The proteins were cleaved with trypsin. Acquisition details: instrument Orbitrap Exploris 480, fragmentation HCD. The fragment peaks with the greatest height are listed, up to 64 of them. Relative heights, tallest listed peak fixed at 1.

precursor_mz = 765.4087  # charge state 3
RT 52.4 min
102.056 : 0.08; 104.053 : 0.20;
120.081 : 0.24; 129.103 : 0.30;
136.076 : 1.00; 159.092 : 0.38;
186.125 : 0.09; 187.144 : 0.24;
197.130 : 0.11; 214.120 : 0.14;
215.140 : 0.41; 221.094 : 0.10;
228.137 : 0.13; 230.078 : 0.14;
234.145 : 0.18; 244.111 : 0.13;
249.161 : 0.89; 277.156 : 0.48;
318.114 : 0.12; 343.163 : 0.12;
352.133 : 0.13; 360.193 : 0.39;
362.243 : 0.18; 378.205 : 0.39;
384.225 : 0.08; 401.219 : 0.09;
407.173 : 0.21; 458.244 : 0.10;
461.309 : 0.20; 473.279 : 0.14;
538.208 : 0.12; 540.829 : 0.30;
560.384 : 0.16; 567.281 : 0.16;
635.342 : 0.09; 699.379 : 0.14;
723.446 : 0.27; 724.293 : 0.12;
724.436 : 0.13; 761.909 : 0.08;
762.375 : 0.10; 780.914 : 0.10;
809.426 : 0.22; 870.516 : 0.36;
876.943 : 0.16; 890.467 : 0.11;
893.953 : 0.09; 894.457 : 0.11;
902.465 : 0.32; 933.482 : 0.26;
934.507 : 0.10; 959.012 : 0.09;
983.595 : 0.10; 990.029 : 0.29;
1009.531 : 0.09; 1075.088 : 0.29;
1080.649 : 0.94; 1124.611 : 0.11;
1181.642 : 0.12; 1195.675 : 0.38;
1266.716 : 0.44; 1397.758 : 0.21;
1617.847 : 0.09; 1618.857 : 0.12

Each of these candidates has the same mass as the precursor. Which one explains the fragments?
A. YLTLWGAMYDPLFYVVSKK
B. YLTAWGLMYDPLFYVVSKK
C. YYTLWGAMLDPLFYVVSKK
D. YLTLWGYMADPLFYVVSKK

The answer is YLTLWGYMADPLFYVVSKK, option D.

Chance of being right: 98%
Explained peaks: 104.053 is Imm-M | 120.081 is Imm-F | 129.103 is y1-H2O | 136.076 is Imm-Y | 159.092 is Imm-W | 187.144 is int LT-CO | 197.130 is int LT-H2O | 215.140 is int LT | 221.094 is int GY | 244.111 is int WG | 249.161 is a2 | 277.156 is b2 | 318.114 is int MAD | 352.133 is int GYM | 360.193 is b3-H2O | 362.243 is y3 | 378.205 is b3 | 401.219 is int TLW | 407.173 is int WGY | 458.244 is int TLWG | 461.309 is y4 | 473.279 is b4-H2O | 540.829 is y9(2+) | 560.384 is y5 | 699.379 is y12(2+) | 723.446 is y6 | 780.914 is y13(2+) | 809.426 is y14(2+) | 870.516 is y7 | 893.953 is y15-NH3(2+) | 894.457 is y15-NH3(2+) 13C | 902.465 is y15(2+) | 959.012 is y16(2+) | 983.595 is y8 | 1009.531 is y17(2+) | 1080.649 is y9 | 1195.675 is y10 | 1266.716 is y11 | 1397.758 is y12 | 1617.847 is y14 | 1618.857 is y14 13C